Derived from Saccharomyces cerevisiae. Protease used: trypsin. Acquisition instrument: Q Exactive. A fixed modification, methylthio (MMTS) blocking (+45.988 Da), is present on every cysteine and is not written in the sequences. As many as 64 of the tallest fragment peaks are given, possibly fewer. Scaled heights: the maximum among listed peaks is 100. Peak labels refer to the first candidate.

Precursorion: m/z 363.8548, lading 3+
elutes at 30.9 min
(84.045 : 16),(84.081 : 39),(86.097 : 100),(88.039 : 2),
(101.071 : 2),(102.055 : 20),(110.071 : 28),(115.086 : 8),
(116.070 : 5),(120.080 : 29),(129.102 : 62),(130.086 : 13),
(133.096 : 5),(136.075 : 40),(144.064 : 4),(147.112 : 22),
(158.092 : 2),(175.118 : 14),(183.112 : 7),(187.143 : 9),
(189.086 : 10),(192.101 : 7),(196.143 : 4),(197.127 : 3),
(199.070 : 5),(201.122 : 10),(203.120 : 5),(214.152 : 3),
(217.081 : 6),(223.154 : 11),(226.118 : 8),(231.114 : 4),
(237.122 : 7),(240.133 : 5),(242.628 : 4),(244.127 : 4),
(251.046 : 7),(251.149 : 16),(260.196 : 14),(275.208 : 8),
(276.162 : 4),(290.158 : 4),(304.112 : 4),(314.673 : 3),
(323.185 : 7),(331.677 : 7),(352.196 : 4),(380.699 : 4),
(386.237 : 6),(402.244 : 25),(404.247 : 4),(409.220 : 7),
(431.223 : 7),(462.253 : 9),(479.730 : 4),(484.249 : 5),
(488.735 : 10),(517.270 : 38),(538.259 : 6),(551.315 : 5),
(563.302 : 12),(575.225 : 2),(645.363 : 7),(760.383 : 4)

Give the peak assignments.
y1 (175.118); y4 (402.244); y5 (517.270); y6 (645.363); y6(2+) (323.185); y7 (760.383); y7(2+) (380.699); y8(2+) (431.223); y9(2+) (488.735); y1-17 (158.092); y6-17(2+) (314.673); y9-18(2+) (479.730); a2 (201.122); K-17 immonium (84.081); L/I immonium (86.097); D immonium (88.039)

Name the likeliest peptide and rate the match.
LDTDKN[+0.9840]GGLR
ID confidence: high, 99%